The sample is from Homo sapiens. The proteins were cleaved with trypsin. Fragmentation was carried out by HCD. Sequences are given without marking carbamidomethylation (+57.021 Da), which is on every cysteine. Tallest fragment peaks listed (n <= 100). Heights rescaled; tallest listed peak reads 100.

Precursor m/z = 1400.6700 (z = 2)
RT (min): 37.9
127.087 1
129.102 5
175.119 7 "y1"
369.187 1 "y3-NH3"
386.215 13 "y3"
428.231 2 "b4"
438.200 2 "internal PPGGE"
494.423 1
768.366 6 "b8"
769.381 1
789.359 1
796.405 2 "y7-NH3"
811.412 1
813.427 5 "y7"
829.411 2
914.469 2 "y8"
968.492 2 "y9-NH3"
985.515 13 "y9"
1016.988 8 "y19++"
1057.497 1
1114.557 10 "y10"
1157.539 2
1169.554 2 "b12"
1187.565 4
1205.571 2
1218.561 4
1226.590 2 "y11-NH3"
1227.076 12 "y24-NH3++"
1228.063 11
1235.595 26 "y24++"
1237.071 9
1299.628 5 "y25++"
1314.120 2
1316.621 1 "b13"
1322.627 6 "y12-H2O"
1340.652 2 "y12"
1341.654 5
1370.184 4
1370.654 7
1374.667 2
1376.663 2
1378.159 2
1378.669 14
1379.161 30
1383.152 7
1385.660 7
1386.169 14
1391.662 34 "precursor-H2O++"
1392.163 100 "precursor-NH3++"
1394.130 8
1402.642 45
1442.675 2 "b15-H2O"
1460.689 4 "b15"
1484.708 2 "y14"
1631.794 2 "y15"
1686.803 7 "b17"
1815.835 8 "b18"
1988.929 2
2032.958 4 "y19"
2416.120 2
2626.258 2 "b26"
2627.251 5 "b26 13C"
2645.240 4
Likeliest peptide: AMKPPGGESSNLFGSPEEATPSSRPNR (confidence 99%)
Modifications: none
Precursor error: +0.3 ppm
Explained intensity: 60%
Protein: Jupiter microtubule associated homolog 2 (JPT2, Q9H910)